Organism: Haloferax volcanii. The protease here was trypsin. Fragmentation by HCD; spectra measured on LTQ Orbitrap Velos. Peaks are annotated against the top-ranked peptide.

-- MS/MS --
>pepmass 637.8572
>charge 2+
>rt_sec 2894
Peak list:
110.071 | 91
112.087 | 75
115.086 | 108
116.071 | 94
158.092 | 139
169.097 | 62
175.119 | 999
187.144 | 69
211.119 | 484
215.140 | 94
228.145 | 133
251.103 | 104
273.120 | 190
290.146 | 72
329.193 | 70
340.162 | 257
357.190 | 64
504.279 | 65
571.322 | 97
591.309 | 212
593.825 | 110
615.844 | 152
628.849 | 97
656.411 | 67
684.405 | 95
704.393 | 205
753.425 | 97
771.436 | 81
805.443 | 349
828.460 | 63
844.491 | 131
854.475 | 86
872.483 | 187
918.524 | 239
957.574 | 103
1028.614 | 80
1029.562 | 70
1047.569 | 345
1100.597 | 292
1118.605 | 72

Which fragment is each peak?
175.119 y1, 290.146 y2, 504.279 y4, 591.309 y5, 704.393 y6, 805.443 y7, 918.524 y8, 1047.569 y9, 228.145 b2, 357.190 b3, 571.322 b5, 684.405 b6, 771.436 b7, 872.483 b8, 1100.597 b10, 158.092 y1-NH3, 273.120 y2-NH3, 1029.562 y9-H2O, 593.825 y10-NH3++, 211.119 b2-NH3, 340.162 b3-NH3, 753.425 b7-H2O, 854.475 b8-H2O, 329.193 a3, 656.411 a6, 844.491 a8, 628.849 parent-H2O++, 187.144 internal LT-CO, 215.140 internal LT, 112.087 immonium R-NH3

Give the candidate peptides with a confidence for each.
ARELTLSTIDR
Match probability: 0.99

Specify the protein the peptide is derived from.
Translation initiation factor eIF-2B (FQA18_04565, A0A6C0UW22), residues 84 to 94 (shared; other genes: 1).

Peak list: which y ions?
y1, y2, y4, y5, y6, y7, y8 and y9.